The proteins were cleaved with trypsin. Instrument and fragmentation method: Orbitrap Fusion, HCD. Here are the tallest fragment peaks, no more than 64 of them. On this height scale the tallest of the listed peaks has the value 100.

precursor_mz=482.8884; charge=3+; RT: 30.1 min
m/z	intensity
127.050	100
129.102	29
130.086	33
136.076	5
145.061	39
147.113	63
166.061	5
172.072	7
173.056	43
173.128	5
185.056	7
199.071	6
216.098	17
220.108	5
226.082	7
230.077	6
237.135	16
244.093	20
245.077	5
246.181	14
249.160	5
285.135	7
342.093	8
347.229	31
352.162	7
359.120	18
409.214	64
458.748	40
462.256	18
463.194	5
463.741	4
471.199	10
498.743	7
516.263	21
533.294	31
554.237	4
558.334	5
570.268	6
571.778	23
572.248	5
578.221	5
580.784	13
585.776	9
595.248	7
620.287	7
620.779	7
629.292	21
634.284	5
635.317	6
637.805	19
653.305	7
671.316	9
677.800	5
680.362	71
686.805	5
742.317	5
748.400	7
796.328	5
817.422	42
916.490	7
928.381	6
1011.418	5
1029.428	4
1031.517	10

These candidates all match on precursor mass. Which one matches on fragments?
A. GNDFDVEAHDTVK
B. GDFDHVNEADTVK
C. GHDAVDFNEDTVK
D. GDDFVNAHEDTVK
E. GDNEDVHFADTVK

Answer: E, GDNEDVHFADTVK. b and y ions matched to peaks: 6 for A, 7 for B, 6 for C, 6 for D and 15 for E.

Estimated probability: 99%
Peaks accounted for:
  147.113 y(1)
  246.181 y(2)
  347.229 y(3)
  462.256 y(4)
  533.294 y(5)
  680.362 y(6)
  817.422 y(7)
  409.214 y(7)^2
  916.490 y(8)
  458.748 y(8)^2
  1031.517 y(9)
  516.263 y(9)^2
  580.784 y(10)^2
  637.805 y(11)^2
  173.056 b(2)
  129.102 y(1)-H2O
  130.086 y(1)-NH3
  571.778 y(10)-H2O^2
  629.292 y(11)-NH3^2
  686.805 y(12)-NH3^2
  145.061 a(2)
  216.098 internal NE-CO
  226.082 internal NE-H2O
  230.077 internal DN
  237.135 internal VH
  244.093 internal NE
  245.077 internal ED
  285.135 internal HF
  352.162 internal DVH
  359.120 internal DNE
  471.199 internal HFAD